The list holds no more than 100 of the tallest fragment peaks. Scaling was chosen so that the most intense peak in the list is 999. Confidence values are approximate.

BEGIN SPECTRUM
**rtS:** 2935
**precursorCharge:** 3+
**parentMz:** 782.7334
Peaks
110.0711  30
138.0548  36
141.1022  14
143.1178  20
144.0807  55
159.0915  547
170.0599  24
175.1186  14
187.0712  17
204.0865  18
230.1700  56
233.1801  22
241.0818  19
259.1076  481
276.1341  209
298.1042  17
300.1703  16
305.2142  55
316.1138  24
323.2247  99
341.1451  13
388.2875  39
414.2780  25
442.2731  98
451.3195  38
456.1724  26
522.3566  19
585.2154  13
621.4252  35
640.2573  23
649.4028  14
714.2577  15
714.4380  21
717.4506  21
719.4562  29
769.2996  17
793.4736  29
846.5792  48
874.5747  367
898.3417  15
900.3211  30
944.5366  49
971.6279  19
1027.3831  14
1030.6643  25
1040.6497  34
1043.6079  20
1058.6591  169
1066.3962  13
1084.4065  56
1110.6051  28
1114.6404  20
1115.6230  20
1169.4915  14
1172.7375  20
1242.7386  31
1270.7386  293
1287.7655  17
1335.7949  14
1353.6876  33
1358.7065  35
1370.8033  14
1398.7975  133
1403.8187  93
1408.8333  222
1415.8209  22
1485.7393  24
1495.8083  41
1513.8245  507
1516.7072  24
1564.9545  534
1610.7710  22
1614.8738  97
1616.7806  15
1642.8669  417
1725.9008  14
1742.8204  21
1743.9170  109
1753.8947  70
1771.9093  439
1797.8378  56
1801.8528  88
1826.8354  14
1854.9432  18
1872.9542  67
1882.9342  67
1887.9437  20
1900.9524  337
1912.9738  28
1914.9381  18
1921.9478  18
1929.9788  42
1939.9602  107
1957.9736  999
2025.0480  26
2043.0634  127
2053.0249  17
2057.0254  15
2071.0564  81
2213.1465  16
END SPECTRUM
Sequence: [TMTpro]-HK[TMTpro]PSPDQDEEEGIWA - 99%
Modified residues: a TMTpro tag on the N-terminus and a TMTpro tag on K2
Chemical formula: C91[13C]14H158N22[15N]4O34
Matched intensity: 67%
Bond coverage: 12 of 14
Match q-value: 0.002
Organism: Rattus norvegicus
Precursor neutral mass: 2345.178 Da
Residues whose order the peaks leave open: P5-D6, W14-A15
Fragment assignments:
1957.9736 b12
159.0915 immonium W
1513.8245 b8
1771.9093 b10
1642.8669 b9
874.5747 b2
1900.9524 b11
1270.7386 b6
276.1341 y2
1058.6591 b4
1398.7975 b7
2043.0634 a13
1743.9170 a10
1939.9602 b12-H2O
442.2731 b1
1614.8738 a9
2071.0564 b13
1753.8947 b10-H2O
1872.9542 a11
1882.9342 b11-H2O
305.2142 tag ion
846.5792 a2
1929.9788 a12
1495.8083 b8-H2O
1040.6497 b4-H2O
1242.7386 a6
110.0711 immonium H
456.1724 int PDQD
414.2780 a1
1030.6643 a4
316.1138 int EEG
640.2573 int PSPDQD
971.6279 b3
298.1042 int EEG-H2O
187.0712 int EG
300.1703 int IW
714.2577 int PDQDEE
1370.8033 a7
585.2154 int PDQDE
341.1451 int PDQ

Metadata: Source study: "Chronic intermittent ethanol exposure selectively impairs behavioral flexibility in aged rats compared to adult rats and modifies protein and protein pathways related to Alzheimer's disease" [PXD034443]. This one is from Rattus norvegicus. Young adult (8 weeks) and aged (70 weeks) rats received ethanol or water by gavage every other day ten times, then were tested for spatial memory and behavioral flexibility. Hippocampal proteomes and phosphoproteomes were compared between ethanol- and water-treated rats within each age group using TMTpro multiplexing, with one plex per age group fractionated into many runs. Recorded for this sample: material: hippocampus; time: young adult (8 weeks old at start); tmt mix: ethanol gavage and water gavage rats; fraction: 17. Proteolysis was carried out with trypsin. MS used: Q Exactive HF.